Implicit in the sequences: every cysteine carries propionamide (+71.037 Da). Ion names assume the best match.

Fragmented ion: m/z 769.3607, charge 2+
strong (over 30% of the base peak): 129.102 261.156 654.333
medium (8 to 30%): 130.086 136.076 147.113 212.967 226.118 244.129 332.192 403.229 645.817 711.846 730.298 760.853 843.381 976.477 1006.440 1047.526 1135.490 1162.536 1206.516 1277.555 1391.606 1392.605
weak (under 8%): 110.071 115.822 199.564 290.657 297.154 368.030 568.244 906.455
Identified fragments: 147.11 y1 +K, 261.16 y2 +N, 332.19 y3 +A, 403.23 y4 +A, 654.33 y11++, 711.85 y12++ +D, 730.30 b6, 843.38 b7 +L, 1006.44 b8 +Y, 1135.49 b9 +E, 568.24 b9++, 1206.52 b10 +A, 1277.56 b11 +A, 1391.61 b12 +N, 129.10 y1-H2O, 130.09 y1-NH3, 244.13 y2-NH3, 645.82 y11-NH3++, 760.85 precursor-NH3++, 136.08 immonium Y, 1392.61 b12 isotope
Putative IDs:
1) DDVREDLYEAANK (99%)
PTMs: none | Formula: C64H100N18O26 | Calculated mass: 1536.7056 Da | Precursor mass error: +0.8 ppm | Intensity explained: 81% | Bonds covered: 9 of 12 | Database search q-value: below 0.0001 | Taxon: Bos taurus | Order taken from the database: V3-D6

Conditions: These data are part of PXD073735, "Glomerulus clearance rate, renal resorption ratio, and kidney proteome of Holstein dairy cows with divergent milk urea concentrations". The sample comes from Bos taurus. Digested with trypsin. Source instrument: Q Exactive HF.